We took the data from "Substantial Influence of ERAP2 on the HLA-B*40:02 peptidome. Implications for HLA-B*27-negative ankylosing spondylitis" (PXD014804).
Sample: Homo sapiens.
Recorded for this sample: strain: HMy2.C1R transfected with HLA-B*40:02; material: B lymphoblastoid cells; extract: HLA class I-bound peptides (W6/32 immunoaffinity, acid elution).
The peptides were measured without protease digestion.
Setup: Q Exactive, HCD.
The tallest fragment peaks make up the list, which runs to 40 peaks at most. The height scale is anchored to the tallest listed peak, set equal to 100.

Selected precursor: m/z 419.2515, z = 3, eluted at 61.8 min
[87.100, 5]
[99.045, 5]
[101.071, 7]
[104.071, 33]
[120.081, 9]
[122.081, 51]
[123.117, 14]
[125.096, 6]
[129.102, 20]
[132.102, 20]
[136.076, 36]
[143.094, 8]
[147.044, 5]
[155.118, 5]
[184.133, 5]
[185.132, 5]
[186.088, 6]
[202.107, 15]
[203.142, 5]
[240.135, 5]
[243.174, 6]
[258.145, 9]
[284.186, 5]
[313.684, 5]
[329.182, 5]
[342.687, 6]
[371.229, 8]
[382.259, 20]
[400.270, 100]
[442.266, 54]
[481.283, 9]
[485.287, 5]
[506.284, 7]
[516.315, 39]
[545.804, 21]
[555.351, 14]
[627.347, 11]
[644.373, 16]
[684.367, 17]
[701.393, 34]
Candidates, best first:
* KELALGQDRIL - 0.99
Monoisotopic mass: 1254.7296 Da | Error: +2.5 ppm | Source protein: D-dopachrome decarboxylase (DDT, P30046) | Protein's organism: Homo sapiens | Residues whose order the peaks leave open: K1-E2, D8-R9
Assignments: 132.102: y1, 516.315: y4, 644.373: y5, 701.393: y6, 258.145: b2, 371.229: b3, 442.266: b4, 555.351: b5, 506.284: b9++, 627.347: y5-NH3, 313.684: y5-H2O++, 684.367: y6-NH3, 342.687: y6-NH3++, 240.135: b2-H2O, 101.071: immonium Q